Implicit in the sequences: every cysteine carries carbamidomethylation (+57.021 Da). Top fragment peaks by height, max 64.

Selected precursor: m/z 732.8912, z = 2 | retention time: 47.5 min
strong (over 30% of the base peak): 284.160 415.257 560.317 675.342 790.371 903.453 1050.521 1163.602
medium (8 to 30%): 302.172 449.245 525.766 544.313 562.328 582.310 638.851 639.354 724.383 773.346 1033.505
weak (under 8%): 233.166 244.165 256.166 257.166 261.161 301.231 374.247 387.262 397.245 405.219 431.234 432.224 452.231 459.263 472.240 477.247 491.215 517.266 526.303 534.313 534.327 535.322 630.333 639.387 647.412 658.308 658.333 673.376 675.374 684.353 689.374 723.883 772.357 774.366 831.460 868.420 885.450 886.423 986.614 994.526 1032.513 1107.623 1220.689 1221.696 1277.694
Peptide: STLLFLDDKEQR
Confidence in the match: almost certain
Could also be: nothing close
Share of listed intensity explained: 87%
Bonds covered: 9 of 11
Order not shown by the fragments: E10-R12
Peak assignments:
  903.453 y_7
  1050.521 y_8
  790.371 y_6
  284.160 b_3-H2O
  1163.602 y_9
  675.342 y_5
  415.257 b_4
  560.317 y_4
  639.354 y_10++ isotope
  638.851 y_10++
  582.310 y_9++
  302.172 b_3
  525.766 y_8++
  544.313 b_5-H2O
  773.346 y_6-NH3
  562.328 b_5
  724.383 prec-NH3++
  1033.505 y_8-NH3
  689.374 y_11++
  886.423 y_7-NH3
  387.262 a_4
  397.245 b_4-H2O
  432.224 y_3
  452.231 y_7++
  233.166 int. LF-CO
  374.247 int. LLF
  534.327 a_5
  1032.513 y_8-H2O
  630.333 y_10-NH3++
  885.450 y_7-H2O
  472.240 int. LDDK
  261.161 int. LF
  491.215 int. FLDD
  723.883 prec-H2O++
  772.357 y_6-H2O

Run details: Sampled organism(s): Adineta vaga. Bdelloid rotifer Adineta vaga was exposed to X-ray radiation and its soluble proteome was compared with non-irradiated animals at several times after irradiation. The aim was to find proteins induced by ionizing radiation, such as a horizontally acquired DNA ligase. Recorded for this sample: material: whole animal soluble protein extract. Peptides were generated by digestion with trypsin. Tandem mass spectra were obtained on timsTOF Pro.